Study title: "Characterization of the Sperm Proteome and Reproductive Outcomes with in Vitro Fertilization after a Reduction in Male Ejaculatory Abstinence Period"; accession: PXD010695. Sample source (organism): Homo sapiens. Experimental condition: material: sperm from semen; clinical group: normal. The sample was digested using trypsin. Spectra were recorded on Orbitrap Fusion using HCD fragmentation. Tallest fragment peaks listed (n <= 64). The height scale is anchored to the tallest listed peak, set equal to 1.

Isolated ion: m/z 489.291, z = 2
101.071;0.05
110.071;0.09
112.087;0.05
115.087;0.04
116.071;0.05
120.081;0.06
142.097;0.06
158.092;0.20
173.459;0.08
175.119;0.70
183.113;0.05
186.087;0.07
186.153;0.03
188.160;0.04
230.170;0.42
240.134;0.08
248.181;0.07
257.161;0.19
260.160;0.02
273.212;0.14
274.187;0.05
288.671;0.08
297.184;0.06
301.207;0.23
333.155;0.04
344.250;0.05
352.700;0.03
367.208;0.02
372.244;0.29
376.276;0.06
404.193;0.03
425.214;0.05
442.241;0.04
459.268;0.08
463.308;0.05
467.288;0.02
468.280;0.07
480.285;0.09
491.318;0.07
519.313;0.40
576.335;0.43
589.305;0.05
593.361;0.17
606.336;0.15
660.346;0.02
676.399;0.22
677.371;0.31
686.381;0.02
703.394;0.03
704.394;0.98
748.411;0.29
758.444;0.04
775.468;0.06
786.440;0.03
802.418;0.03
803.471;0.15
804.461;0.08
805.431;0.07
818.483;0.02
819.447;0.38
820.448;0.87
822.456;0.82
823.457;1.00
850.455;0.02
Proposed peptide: [TMT6plex]-AAFGQVR
Confidence in the match: very strong, 99%
PTMs: a TMT 6/10/11-plex tag on the N-terminus
Molecular formula: C41[13C]4H73N12[15N]O11
Share of listed intensity explained: 52%
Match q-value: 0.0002
Fragment ions: 704.39 [b5]; 175.12 [y1]; 576.34 [b4]; 230.17 [whole tag]; 519.31 [b3]; 677.37 [y6]; 372.24 [b2]; 301.21 [b1]; 676.40 [a5]; 158.09 [y1-NH3]; 257.16 [y2-NH3]; 606.34 [y5]; 273.21 [a1]; 480.29 [prec-H2O^2]; 459.27 [y4]; 186.09 [int GQ]; 491.32 [a3]; 120.08 [imm(F)]; 101.07 [imm(Q)]; 112.09 [imm(R-NH3)]; 344.25 [a2]; 274.19 [y2]; 589.31 [y5-NH3]; 333.16 [int FGQ]; 442.24 [y4-NH3]; 786.44 [b6-NH3]; 404.19 [int AFGQ]; 686.38 [b5-H2O]; 660.35 [y6-NH3]